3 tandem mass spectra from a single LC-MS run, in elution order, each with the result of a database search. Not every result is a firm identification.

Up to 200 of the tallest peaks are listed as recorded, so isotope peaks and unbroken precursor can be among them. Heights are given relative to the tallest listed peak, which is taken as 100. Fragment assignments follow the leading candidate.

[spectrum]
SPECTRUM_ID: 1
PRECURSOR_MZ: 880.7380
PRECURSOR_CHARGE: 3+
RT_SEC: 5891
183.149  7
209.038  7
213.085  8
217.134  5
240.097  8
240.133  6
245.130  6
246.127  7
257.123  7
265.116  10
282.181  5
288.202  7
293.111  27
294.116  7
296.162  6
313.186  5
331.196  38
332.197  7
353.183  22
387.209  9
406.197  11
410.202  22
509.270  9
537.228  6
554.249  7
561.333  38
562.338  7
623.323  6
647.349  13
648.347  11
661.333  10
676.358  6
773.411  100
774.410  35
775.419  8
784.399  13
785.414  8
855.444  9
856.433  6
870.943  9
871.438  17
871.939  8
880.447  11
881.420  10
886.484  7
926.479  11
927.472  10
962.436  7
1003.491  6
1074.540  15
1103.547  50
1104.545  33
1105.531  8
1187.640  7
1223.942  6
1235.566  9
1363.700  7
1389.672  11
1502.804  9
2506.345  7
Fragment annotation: PD internal = 213.085, IM-CO internal = 217.134, IM internal = 245.130, a2 = 265.116, y2 = 288.202, b2 = 293.111, b2 isotope = 294.116, y7++ = 387.209, b3 = 406.197, b4 = 537.228, y5 = 561.333, y5 isotope = 562.338, y6 = 676.358, y7 = 773.411, y7 isotope = 774.410, y7 2nd isotope = 775.419, y10 = 1103.547, y10 isotope = 1104.545, y12 = 1363.700
Best hit: YEIMM[Oxidation]TSGC[Carbamidomethyl]ANFIGC[Carbamidomethyl]IPDATTLR picked at isotope +3
Estimated probability: 0.70
Competing matches: YEIM[Oxidation]MTSGC[Carbamidomethyl]ANFIGC[Carbamidomethyl]IPDATTLR picked at isotope +3, 0.15

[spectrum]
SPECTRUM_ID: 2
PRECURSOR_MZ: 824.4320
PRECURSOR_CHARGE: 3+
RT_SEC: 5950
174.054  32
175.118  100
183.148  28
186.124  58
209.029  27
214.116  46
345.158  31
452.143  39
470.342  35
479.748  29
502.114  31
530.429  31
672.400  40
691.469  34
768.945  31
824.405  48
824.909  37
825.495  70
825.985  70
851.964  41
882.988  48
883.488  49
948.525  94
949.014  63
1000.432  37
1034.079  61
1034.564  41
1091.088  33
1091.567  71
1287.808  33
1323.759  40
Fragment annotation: y1 = 175.118, y6 = 672.400, y14++ = 768.945, y16++ = 882.988, y16++ isotope = 883.488, y17++ = 948.525, b21++ = 1091.088, y12 = 1323.759
Best hit: AAM[Oxidation]DGLMDLGRPAEIQLAVLVDR picked at isotope +1
Estimated probability: 0.90
Competing matches: -
Modified residues: oxidation on M3; Share of listed intensity explained: 30%

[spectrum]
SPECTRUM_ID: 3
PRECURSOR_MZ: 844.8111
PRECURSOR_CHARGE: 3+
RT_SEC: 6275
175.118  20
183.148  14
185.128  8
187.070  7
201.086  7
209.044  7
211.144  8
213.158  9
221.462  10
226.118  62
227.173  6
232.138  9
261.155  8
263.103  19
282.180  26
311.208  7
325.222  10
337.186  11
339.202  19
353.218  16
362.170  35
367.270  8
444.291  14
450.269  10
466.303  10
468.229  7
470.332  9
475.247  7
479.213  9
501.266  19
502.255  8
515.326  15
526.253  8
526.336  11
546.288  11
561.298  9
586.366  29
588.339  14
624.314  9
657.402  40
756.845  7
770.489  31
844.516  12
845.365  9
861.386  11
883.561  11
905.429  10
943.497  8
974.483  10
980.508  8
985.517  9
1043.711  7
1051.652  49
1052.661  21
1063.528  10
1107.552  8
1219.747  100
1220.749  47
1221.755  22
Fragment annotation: y1 = 175.118, IP-CO internal = 183.148, IA internal = 185.128, AD internal = 187.070, EA internal = 201.086, IP internal = 211.144, VL internal = 213.158, PQ internal = 226.118, LI internal = 227.173, b2 = 263.103, IPA internal = 282.180, PAPA internal = 337.186, PQI internal = 339.202, APAL internal = 353.218, b3 = 362.170, y4 = 444.291, PAPAL internal = 450.269, PALLA internal = 466.303, b4 = 475.247, y5 = 515.326, y11++ = 526.336, y6 = 586.366, b5 = 588.339, y7 = 657.402, y8 = 770.489, y9 = 883.561, b9 = 974.483, y11 = 1051.652, y11 isotope = 1052.661, y13 = 1219.747, y13 isotope = 1220.749, y13 2nd isotope = 1221.755
Best hit: FDVLIADEAPQIPAPALLAAAGLVR picked at isotope +1
Estimated probability: 0.99
Competing matches: -
Modified residues: none; Share of listed intensity explained: 74%

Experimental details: Origin (species): Nitrospira moscoviensis. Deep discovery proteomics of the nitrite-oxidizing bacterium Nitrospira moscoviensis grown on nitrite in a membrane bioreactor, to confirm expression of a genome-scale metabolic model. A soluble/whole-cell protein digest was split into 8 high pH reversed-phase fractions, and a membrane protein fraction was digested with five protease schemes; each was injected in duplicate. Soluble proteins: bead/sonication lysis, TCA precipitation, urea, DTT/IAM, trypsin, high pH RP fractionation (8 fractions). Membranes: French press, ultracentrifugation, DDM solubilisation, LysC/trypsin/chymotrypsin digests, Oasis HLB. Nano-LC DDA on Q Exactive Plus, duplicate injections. Sample conditions: run type: fraction series; strain: M-1; genome: NZ_CP011801.1; material: cells; medium: NOB mineral salts medium with nitrite; setting: membrane bioreactor, steady state; extract: soluble protein fraction, high pH reversed-phase fractionated; fraction: high pH fraction 7. For digestion, trypsin was used.